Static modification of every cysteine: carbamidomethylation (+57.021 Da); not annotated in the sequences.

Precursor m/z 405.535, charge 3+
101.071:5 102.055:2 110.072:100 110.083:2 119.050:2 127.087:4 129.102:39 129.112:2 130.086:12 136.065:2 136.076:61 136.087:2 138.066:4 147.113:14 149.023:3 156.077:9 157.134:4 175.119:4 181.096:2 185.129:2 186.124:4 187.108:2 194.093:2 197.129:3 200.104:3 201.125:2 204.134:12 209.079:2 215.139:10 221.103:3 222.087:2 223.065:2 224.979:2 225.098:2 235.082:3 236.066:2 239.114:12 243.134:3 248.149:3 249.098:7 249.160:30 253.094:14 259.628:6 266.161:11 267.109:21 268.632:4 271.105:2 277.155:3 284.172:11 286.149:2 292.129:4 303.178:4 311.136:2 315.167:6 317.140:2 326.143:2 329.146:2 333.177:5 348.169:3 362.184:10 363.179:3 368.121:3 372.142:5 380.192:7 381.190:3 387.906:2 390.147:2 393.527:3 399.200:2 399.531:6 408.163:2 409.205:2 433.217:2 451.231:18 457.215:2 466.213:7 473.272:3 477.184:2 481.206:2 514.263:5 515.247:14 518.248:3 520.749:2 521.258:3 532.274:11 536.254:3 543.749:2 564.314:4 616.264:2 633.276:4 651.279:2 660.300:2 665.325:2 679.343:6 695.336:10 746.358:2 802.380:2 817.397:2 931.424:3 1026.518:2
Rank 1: HELALDHDHK [very strong]
PTMs: none | Molecular formula: C52H79N17O17 | Theoretical neutral mass: 1213.5840 Da | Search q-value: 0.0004 | Protein: Fetuin B (fetub, A0A1S3KK24) | Protein's organism: Salmo salar | Precursor neutral mass: 1213.583 Da | Residues whose order the peaks leave open: H1-E2
Ion assignments: 102.055 imm. E | 110.072 imm. H | 129.102 y1-H2O | 130.086 y1-NH3 | 147.113 y1 | 157.134 int LA-CO | 185.129 int LA | 200.104 y3^2 | 215.139 int EL-CO | 225.098 int DH-CO | 239.114 a2 | 243.134 int EL | 249.098 b2-H2O | 253.094 int DH | 259.628 y4-H2O^2 | 266.161 y2-H2O | 267.109 b2 | 268.632 y4^2 | 284.172 y2 | 317.140 y5-H2O^2 | 326.143 y5^2 | 362.184 b3-H2O | 368.121 int DHD | 380.192 b3 | 381.190 y3-H2O | 399.200 y3 | 399.531 precursor-H2O^3 | 409.205 y7-H2O^2 | 433.217 b4-H2O | 451.231 b4 | 457.215 b8-H2O^2 | 466.213 b8^2 | 481.206 int LDHD | 518.248 y4-H2O | 536.254 y4 | 564.314 b5 | 633.276 y5-H2O | 651.279 y5 | 679.343 b6 | 746.358 y6-H2O | 817.397 y7-H2O | 931.424 b8

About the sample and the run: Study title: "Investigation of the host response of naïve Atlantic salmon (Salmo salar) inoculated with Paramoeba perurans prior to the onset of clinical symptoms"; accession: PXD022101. Species sampled: Salmo salar. The sample: material: blood serum. Digest: trypsin. Fragmentation was carried out by HCD, with Q Exactive as the instrument.